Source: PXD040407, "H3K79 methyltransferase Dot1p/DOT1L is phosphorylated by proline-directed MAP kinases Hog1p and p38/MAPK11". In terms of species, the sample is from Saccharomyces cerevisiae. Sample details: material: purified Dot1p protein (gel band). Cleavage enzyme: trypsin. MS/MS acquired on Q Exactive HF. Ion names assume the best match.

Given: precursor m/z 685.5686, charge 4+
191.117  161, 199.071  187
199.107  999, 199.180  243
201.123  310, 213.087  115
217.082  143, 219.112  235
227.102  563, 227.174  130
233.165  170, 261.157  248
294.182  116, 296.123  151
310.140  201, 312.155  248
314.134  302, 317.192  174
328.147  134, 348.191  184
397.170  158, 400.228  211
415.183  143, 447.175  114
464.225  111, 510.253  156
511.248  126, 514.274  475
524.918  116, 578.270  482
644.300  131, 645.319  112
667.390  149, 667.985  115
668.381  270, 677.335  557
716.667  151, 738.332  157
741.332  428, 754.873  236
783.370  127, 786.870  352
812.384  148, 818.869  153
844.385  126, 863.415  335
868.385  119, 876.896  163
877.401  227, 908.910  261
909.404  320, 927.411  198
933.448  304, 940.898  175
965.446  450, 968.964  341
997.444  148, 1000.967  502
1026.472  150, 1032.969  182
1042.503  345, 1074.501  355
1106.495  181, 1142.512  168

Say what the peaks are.
199.11 (b2), 296.12 (int(PES-H2O)), 310.14 (b3-H2O), 314.13 (int(PES)), 317.19 (y3), 328.15 (b3), 348.19 (int(SLF)), 397.17 (b4-H2O), 400.23 (y4-CH4SO), 415.18 (b4), 464.23 (y4), 510.25 (b5-H2O), 514.27 (y5-CH4SO), 578.27 (y5), 645.32 (int(PESLFA)), 677.34 (y6-CH4SO), 741.33 (y6), 786.87 (y12-CH4SO 2+), 818.87 (y12 2+), 863.42 (y7-CH4SO), 908.91 (y14-CH4SO 2+), 909.40 (y14-CH4SO 2+ M+1), 927.41 (y7), 940.90 (y14 2+), 965.45 (y15-CH4SO 2+), 997.44 (y15 2+), 1000.97 (y16-CH4SO 2+), 1026.47 (y8-CH4SO), 1032.97 (y16 2+), 1074.50 (y17-CH4SO 2+), 1106.50 (y17 2+)

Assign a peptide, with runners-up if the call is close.
#1 TPESLFALEDM(+15.99)RDKYWYNM(+15.99)AAR: near certain, 99%

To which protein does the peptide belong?
Myosin-3 (MYO3, P36006), residues 703 to 724.

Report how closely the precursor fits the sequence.
Compared with the calculated m/z (685.5690), the error amounts to -0.6 ppm.

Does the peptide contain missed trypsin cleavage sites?
2: after R12 and K14.

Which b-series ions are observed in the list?
b2, b3 and b4.